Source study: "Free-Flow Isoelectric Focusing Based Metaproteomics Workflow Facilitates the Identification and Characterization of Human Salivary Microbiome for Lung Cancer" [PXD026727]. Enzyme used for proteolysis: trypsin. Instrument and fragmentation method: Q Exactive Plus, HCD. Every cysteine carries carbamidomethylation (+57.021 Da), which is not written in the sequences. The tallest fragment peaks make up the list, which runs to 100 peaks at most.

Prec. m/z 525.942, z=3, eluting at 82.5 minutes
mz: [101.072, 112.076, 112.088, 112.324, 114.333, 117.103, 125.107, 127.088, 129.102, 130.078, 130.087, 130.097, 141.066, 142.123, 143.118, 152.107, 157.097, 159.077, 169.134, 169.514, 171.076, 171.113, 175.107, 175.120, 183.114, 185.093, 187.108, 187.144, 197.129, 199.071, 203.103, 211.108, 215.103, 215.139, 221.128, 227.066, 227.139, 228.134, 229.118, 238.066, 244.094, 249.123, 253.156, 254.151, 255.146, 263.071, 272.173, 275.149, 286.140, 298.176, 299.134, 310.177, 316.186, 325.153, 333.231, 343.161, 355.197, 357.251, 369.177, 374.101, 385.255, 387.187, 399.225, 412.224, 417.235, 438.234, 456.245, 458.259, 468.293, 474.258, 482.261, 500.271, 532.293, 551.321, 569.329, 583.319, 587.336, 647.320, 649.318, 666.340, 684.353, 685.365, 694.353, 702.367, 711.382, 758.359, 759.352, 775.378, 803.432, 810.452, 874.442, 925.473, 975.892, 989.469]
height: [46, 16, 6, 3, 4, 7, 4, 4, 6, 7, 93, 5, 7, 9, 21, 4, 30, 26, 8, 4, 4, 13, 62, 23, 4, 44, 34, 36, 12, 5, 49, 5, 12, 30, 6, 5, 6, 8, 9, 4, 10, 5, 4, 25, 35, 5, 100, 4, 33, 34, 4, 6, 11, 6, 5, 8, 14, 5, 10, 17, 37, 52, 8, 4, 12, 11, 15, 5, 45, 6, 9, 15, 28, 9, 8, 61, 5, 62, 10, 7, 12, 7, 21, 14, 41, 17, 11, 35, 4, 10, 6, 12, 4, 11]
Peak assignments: 175.120 is y1, 272.173 is y2, 385.255 is y3, 532.293 is y4, 647.320 is y5, 775.378 is y6, 874.442 is y7, 989.469 is y8, 203.103 is b2, 316.186 is b3, 417.235 is b4, 474.258 is b5, 587.336 is b6, 702.367 is b7, 255.146 is y2-17, 468.293 is y4-64, 583.319 is y5-64, 711.382 is y6-64, 758.359 is y6-17, 810.452 is y7-64, 925.473 is y8-64, 185.093 is b2-18, 298.176 is b3-18, 399.225 is b4-18, 456.245 is b5-18, 569.329 is b6-18, 684.353 is b7-18, 175.107 is a2, 286.140 is int GLD, 343.161 is int DVQ, 387.187 is int TGLD, 101.072 is Q immonium, 112.088 is R-17 immonium, 685.365 is b7-18+i, 759.352 is y6-17+i
Call: TTLTGLDVQDM(ox)LPR
Probability: 0.99
Mods: oxidation on M11
Molecular formula: C66H114N18O24S
Calculated mass: 1574.7974 Da
Bonds covered: 12 of 13
Residues whose order the peaks leave open: none